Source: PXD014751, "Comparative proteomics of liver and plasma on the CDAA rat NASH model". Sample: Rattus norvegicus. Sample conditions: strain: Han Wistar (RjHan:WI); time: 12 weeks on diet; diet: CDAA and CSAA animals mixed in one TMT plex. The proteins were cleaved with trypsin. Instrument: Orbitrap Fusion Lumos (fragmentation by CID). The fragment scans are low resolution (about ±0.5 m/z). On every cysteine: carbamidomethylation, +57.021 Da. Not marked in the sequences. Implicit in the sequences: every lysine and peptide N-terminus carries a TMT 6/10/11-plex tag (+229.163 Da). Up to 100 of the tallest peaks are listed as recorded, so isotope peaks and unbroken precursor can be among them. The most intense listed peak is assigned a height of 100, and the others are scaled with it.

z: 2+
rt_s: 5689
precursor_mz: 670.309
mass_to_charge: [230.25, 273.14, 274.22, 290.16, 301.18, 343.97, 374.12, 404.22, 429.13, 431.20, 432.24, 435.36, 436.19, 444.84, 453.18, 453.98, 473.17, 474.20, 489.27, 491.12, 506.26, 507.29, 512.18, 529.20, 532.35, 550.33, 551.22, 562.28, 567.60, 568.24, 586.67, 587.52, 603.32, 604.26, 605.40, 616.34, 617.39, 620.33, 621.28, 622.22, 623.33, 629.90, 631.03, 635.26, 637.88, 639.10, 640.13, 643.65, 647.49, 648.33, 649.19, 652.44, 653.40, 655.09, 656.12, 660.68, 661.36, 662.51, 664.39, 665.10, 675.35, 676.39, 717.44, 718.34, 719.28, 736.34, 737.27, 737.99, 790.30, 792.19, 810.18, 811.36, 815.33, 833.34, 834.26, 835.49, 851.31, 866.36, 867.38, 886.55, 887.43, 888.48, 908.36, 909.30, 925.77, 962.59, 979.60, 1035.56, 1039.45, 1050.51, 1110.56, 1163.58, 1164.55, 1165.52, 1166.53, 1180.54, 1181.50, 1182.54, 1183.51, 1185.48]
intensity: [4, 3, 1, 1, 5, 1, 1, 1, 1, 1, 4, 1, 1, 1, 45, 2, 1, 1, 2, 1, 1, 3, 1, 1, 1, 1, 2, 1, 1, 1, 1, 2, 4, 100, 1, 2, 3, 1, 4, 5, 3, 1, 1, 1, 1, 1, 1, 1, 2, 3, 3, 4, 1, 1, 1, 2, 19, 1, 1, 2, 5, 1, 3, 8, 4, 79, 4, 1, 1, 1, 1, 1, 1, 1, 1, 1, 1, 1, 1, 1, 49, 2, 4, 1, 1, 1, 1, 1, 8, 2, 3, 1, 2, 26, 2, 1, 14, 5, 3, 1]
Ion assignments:
ion	m/z
y3	453.18
y6	736.34
y8	908.36
y9	1039.45
b1	301.18
b2	432.24
b4	604.26
b5	675.35
b7	887.43
b9	1165.52
y4-NH3	551.22
y5-NH3	648.33
y6-H2O	718.34
precursor-H2O++	661.36
y3 M+1	453.98
b4 M+1	605.40
b5 M+1	676.39
y6 M+1	737.27
b7 M+1	888.48
y8 M+1	909.30
b9 M+1	1166.53
Leading candidate: AMGDAPDYDR - high, 99%
Modifications: only the fixed ones
Theoretical neutral mass: 1338.6077 Da
Backbone bonds with an ion: 6 of 9
Order taken from the database: G3-D4, P6-D7, Y8-D9